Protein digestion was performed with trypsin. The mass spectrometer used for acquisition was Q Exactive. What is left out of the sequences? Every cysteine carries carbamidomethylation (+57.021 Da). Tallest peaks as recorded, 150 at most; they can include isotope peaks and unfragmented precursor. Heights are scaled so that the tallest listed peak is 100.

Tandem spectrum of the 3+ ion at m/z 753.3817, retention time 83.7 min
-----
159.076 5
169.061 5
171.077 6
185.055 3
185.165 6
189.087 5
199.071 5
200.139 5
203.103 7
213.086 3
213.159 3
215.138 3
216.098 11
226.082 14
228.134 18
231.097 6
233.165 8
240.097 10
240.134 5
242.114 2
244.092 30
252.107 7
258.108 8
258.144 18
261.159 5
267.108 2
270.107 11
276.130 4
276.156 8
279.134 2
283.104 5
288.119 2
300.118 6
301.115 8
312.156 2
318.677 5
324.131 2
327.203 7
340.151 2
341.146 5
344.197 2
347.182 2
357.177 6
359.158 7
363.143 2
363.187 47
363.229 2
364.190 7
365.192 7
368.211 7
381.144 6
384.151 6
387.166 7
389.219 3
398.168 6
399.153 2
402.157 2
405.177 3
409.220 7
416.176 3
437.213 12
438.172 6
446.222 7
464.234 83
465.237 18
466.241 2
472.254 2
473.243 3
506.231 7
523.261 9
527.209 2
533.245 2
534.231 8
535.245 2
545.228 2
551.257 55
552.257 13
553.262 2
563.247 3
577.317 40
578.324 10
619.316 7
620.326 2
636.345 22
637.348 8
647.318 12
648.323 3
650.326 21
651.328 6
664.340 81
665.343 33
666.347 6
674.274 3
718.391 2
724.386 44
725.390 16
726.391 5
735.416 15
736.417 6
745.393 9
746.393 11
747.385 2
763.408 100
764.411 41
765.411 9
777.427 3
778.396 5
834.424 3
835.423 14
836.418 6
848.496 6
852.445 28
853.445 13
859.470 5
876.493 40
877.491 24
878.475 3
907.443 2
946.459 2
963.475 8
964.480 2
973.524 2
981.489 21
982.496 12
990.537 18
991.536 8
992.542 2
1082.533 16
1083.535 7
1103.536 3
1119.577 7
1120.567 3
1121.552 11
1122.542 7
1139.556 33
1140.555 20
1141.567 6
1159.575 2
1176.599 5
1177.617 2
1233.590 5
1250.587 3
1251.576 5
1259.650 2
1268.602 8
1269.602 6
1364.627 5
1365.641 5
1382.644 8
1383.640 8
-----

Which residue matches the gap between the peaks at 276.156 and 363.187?
The step is 87.031; serine (S) has residue mass 87.032 and matches it.

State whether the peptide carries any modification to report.
No, none to report.

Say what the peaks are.
y2: 276.156
y3: 363.187
y4: 464.234
y5: 577.317
y6: 724.386
y7: 852.445
y8: 981.489
y9: 1082.533
y10: 1139.556
y11: 1268.602
y12: 1382.644
b4: 437.213
b5: 551.257
b5^2: 276.130
b6: 664.340
b7: 763.408
b8: 876.493
b9: 990.537
b10: 1119.577
b11: 1176.599
y2-H2O: 258.144
y4-H2O: 446.222
y7-NH3: 835.423
y8-H2O: 963.475
y10-H2O: 1121.552
y11-H2O: 1250.587
y11-NH3: 1251.576
y12-H2O: 1364.627
b5-H2O: 533.245
b5-NH3: 534.231
b6-NH3: 647.318
b7-H2O: 745.393
b8-NH3: 859.470
b11-NH3: 1159.575
a4: 409.220
a5: 523.261
a6: 636.345
a7: 735.416
a8: 848.496
internal GT: 159.076
internal TS-H2O: 171.077
internal IV-CO: 185.165
internal TS: 189.087
internal NI-CO: 200.139
internal TE-CO: 203.103
internal TE-H2O: 213.086
internal IV: 213.159
internal IT: 215.138
internal NE-CO: 216.098
internal NE-H2O: 226.082
internal NI: 228.134
internal TE: 231.097
internal FI-CO: 233.165
internal EQ-H2O: 240.097
internal NE: 244.092
internal HN: 252.107
internal EQ: 258.108
internal FI: 261.159
internal EH: 267.108
internal EGT-H2O: 270.107
internal NEG-H2O: 283.104
internal EGT: 288.119
internal NEG: 301.115
internal GEH: 324.131
internal NIV: 327.203
internal TEQ-H2O: 341.146
internal INE: 357.177
internal TEQ: 359.158
internal HNI: 365.192
internal EQF-H2O: 387.166
internal QFI: 389.219
internal EQF: 405.177
internal GTEQ: 416.176
internal GEHN: 438.172
y3 iso1: 364.190
y4 iso1: 465.237
y4 iso2: 466.241
b5 iso1: 552.257
b5 iso2: 553.262
y5 iso1: 578.324
a6 iso1: 637.348
b6-NH3 iso1: 648.323
b6 iso1: 665.343
b6 iso2: 666.347
y6 iso1: 725.390
y6 iso2: 726.391
a7 iso1: 736.417
b7 iso1: 764.411
b7 iso2: 765.411
y7 iso1: 853.445
b8 iso1: 877.491
y8-H2O iso1: 964.480
y8 iso1: 982.496
b9 iso1: 991.536
b9 iso2: 992.542
y9 iso1: 1083.535
y10 iso1: 1140.555
y10 iso2: 1141.567
y11 iso1: 1269.602
y12-H2O iso1: 1365.641
y12 iso1: 1383.640

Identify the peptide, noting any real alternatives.
#1 LGEHNIVINEGTEQFITSEK [near certain, 99%]

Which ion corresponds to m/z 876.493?
At m/z 876.493: b8, corresponding to the first 8 residues (LGEHNIVI), charge 1+.

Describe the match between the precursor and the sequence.
The calculated m/z equals 753.3815; accordingly, the error equals +0.3 ppm.

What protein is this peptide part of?
Serine protease 59, tandem duplicate 2 isoform X1 (prss59.2, A0AC58HF42), residues 84 to 103 (not unique: other genes encoding it, 1).

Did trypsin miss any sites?
Missed sites: 0.